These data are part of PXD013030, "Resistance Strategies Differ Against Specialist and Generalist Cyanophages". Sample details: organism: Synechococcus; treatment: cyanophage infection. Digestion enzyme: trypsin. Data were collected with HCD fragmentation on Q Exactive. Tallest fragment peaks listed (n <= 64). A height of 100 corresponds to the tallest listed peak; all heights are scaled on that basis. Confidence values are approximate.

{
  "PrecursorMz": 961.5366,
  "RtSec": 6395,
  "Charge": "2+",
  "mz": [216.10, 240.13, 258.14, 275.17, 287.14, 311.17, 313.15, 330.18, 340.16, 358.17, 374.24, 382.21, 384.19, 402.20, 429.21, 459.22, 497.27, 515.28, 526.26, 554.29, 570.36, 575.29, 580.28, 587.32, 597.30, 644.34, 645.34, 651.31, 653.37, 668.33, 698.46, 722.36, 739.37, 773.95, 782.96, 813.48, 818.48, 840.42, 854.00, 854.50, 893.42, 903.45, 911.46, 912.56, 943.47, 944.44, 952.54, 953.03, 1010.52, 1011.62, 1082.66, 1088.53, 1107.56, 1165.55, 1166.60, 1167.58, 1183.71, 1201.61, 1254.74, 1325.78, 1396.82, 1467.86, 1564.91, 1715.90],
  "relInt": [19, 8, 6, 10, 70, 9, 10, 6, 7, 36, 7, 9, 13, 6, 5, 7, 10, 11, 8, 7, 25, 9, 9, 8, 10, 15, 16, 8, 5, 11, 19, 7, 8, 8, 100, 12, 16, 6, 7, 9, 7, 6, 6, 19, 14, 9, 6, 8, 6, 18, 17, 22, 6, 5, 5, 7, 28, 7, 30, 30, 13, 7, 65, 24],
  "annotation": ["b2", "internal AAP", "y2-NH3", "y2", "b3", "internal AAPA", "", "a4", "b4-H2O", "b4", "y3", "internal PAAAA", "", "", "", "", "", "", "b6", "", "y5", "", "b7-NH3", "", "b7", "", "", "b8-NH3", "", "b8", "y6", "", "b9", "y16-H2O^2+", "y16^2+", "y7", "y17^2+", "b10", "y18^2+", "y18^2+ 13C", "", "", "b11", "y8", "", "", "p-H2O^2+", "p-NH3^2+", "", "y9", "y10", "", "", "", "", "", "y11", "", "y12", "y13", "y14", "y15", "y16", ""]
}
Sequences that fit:
- TNAAPAAAATAVVDKPVVQK [secure, 99%]
Modified residues: none | Formula: C84H144N24O27 | Theoretical neutral mass: 1921.0633 Da | Measured neutral mass: 1921.059 Da | Stretches of unproven order: T1-N2, P16-V17, Q19-K20